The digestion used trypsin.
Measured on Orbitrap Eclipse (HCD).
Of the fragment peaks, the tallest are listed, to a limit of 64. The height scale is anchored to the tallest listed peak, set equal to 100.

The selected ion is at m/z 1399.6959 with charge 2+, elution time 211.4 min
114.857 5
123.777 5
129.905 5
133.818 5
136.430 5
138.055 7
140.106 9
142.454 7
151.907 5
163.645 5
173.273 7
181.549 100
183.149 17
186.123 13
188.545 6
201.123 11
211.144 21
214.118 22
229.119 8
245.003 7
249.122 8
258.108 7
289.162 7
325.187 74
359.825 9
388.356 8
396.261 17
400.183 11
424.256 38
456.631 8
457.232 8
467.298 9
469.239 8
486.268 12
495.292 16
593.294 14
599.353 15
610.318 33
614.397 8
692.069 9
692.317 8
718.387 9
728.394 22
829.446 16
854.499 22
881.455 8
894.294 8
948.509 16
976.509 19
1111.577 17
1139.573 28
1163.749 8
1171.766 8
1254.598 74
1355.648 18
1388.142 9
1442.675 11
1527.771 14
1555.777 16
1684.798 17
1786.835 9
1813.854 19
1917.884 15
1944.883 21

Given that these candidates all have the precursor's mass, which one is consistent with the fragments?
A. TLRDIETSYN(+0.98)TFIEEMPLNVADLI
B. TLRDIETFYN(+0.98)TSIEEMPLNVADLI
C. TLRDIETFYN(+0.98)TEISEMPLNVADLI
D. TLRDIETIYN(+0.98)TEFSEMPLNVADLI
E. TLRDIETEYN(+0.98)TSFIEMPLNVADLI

Answer: B, TLRDIETFYN(+0.98)TSIEEMPLNVADLI. A count of matched b and y ions gives 10 for A, 14 for B, 12 for C, 8 for D and 8 for E.

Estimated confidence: confident
Fragment annotation:
ion	m/z
int. PLN	325.187
b10	1254.598
int. PLNV	424.256
int. PLNVAD	610.318
b9	1139.573
b6	728.394
y8	854.499
b16	1944.883
b8	976.509
b15	1813.854
b11	1355.648
a9	1111.577
b14	1684.798
a8	948.509
int. PLNVA	495.292
b7	829.446
b13	1555.777
b5	599.353
y14-NH3	1527.771
b4	486.268
int. NVAD	400.183
b12	1442.675
b4-NH3	469.239